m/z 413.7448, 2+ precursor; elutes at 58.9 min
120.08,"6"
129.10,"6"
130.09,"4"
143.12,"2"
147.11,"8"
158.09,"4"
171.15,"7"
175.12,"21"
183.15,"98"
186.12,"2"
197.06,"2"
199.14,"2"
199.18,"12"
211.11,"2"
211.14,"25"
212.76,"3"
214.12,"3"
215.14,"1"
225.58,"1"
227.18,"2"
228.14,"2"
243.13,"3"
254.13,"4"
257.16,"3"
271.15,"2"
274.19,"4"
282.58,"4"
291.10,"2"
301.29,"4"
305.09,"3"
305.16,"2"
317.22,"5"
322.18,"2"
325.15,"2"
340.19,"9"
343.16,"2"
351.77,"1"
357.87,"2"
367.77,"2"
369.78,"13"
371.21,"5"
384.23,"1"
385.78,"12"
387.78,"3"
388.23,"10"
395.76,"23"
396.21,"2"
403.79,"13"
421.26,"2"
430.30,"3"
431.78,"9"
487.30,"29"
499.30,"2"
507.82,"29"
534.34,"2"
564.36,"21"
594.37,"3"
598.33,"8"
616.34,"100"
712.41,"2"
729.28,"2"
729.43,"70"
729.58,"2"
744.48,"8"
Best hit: PLEVNVR, probability 99%
Calculated mass: 825.4709 Da
Precursor mass error: +5.1 ppm
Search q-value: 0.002
Precursor neutral mass: 825.475 Da
Peptide ends: one end was not made by the enzyme
Order not shown by the fragments: none
What each peak is:
120.08,"6" unassigned
129.10,"6" unassigned
130.09,"4" unassigned
143.12,"2" unassigned
147.11,"8" unassigned
158.09,"4" y1-NH3+
171.15,"7" unassigned
175.12,"21" y1+
183.15,"98" a2+
186.12,"2" int VN-CO
197.06,"2" unassigned
199.14,"2" unassigned
199.18,"12" unassigned
211.11,"2" unassigned
211.14,"25" b2+
212.76,"3" unassigned
214.12,"3" int VN
215.14,"1" int LE-CO
225.58,"1" unassigned
227.18,"2" unassigned
228.14,"2" unassigned
243.13,"3" int LE
254.13,"4" unassigned
257.16,"3" y2-NH3+
271.15,"2" unassigned
274.19,"4" y2+
282.58,"4" unassigned
291.10,"2" unassigned
301.29,"4" unassigned
305.09,"3" unassigned
305.16,"2" unassigned
317.22,"5" unassigned
322.18,"2" unassigned
325.15,"2" int EVN-H2O
340.19,"9" b3+
343.16,"2" int EVN
351.77,"1" unassigned
357.87,"2" unassigned
367.77,"2" unassigned
369.78,"13" unassigned
371.21,"5" y3-NH3+
384.23,"1" unassigned
385.78,"12" unassigned
387.78,"3" unassigned
388.23,"10" y3+
395.76,"23" unassigned
396.21,"2" unassigned
403.79,"13" unassigned
421.26,"2" unassigned
430.30,"3" unassigned
431.78,"9" unassigned
487.30,"29" y4+
499.30,"2" unassigned
507.82,"29" unassigned
534.34,"2" unassigned
564.36,"21" unassigned
594.37,"3" unassigned
598.33,"8" y5-H2O+
616.34,"100" y5+
712.41,"2" y6-NH3+
729.28,"2" unassigned
729.43,"70" y6+
729.58,"2" unassigned
744.48,"8" unassigned

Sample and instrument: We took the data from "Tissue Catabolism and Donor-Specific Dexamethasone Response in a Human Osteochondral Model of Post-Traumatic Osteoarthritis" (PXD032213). Source species: Homo sapiens. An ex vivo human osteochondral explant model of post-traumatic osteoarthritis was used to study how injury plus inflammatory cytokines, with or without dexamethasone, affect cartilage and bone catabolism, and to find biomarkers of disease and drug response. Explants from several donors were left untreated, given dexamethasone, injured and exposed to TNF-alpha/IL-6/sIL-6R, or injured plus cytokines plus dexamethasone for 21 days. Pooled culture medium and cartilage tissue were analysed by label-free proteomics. The sample was digested using trypsin. Instrument: Q Exactive HF-X, HCD.